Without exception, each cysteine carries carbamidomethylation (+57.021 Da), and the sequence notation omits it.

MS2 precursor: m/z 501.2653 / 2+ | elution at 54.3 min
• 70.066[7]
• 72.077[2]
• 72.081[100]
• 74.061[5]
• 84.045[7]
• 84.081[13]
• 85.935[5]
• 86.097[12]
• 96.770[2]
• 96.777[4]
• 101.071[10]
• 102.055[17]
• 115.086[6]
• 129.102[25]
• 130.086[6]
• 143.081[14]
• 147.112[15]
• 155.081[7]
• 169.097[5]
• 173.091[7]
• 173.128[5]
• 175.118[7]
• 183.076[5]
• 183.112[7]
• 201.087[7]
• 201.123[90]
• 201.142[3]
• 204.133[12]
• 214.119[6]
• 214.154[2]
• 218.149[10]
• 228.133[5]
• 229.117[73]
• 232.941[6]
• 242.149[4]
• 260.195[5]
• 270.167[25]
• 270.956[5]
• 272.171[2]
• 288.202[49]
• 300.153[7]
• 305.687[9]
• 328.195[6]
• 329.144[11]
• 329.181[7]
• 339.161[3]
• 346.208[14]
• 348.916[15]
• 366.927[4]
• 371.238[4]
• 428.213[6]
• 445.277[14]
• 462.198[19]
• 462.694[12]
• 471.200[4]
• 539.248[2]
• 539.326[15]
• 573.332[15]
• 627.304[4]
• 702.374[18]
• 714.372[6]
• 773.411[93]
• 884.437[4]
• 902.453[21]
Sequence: VEAEQVQAK (99%)
Modified residues: none; Formula: C42H72N12O16; Calculated mass: 1000.5189 Da; Precursor error: -2.9 ppm; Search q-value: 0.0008; Measured neutral mass: 1000.516 Da
Marked peaks: immonium V at 72.081, immonium E-H2O at 84.045, immonium K-NH3 at 84.081, immonium Q at 101.071, immonium E at 102.055, y1-H2O at 129.102, y1-NH3 at 130.086, y1 at 147.112, internal EA-CO at 173.091, internal EA-H2O at 183.076, internal EA at 201.087, a2 at 201.123, y2 at 218.149, internal QV at 228.133, b2 at 229.117, b3 at 300.153, y3-H2O at 328.195, internal AEQ at 329.144, y3-NH3 at 329.181, y3 at 346.208, internal AEQV at 428.213, y4 at 445.277, b5-H2O at 539.248, y5 at 573.332, y6 at 702.374, y7 at 773.411, y8-H2O at 884.437, y8 at 902.453

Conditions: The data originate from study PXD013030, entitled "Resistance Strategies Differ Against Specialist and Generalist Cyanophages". Conditions of this sample: organism: Synechococcus; treatment: cyanophage infection. The protease used was trypsin. Fragment spectra were generated by HCD and measured on Q Exactive.